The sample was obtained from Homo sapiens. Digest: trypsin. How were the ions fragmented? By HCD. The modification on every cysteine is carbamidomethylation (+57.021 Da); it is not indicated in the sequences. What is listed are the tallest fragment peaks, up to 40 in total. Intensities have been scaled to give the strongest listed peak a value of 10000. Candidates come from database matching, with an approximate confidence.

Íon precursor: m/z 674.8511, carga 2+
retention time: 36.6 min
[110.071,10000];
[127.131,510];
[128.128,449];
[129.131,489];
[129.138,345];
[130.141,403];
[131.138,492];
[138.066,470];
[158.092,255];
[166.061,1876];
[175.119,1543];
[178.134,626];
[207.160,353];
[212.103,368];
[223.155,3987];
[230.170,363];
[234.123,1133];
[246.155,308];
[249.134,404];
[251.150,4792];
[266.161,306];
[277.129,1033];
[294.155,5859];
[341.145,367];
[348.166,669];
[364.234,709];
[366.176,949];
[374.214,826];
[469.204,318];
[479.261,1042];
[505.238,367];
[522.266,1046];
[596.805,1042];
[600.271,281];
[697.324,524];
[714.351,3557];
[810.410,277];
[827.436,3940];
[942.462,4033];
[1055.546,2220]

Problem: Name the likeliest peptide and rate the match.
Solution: {"[+43.0058]-IHIDLPNEQAR": 0.99}

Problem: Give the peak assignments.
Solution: 110.071 -> imm(H) | 158.092 -> y1-NH3 | 175.119 -> y1 | 212.103 -> internal PN | 223.155 -> internal HI-CO | 246.155 -> y2 | 251.150 -> internal HI | 266.161 -> a2 | 294.155 -> b2 | 341.145 -> internal PNE | 366.176 -> internal HID | 374.214 -> y3 | 469.204 -> internal PNEQ | 479.261 -> internal HIDL | 522.266 -> b4 | 596.805 -> y10^2 | 600.271 -> y5-NH3 | 697.324 -> y6-NH3 | 714.351 -> y6 | 810.410 -> y7-NH3 | 827.436 -> y7 | 942.462 -> y8 | 1055.546 -> y9

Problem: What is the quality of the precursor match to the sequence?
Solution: The theoretical value, m/z 674.8520, yields a relative error of -1.4 ppm.